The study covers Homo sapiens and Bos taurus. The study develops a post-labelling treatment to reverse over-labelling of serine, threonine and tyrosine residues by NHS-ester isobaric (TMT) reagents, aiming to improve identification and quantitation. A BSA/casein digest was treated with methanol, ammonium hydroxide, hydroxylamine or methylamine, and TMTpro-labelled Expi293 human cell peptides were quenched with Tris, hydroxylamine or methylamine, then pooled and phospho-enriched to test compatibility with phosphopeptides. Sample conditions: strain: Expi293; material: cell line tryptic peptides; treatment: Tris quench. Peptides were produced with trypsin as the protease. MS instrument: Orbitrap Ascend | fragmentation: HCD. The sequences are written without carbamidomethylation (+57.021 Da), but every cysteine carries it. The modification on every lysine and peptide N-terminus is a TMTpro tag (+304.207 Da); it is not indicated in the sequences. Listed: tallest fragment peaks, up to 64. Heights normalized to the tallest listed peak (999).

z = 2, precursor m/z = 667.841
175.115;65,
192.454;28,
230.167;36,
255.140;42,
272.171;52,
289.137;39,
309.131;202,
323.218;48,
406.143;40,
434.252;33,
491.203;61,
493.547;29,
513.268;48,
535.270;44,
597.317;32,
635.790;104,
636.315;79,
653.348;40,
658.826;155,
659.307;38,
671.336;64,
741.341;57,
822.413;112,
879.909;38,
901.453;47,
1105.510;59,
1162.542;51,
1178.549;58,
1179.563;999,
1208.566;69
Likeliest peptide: ETESAPGSPR - 0.90
Monoisotopic mass: 1333.6798 Da
Explained intensity: 24%
Bonds covered: 5 of 9
Order not fixed by the main ion series: T2-E3, S4-A5, P6-S8
Fragment assignments: 175.115 -> y1 | 255.140 -> y2-NH3 | 272.171 -> y2 | 434.252 -> b1 | 513.268 -> y5 | 653.348 -> y7-H2O | 658.826 -> parent-H2O++ | 671.336 -> y7 | 822.413 -> b5 | 901.453 -> y9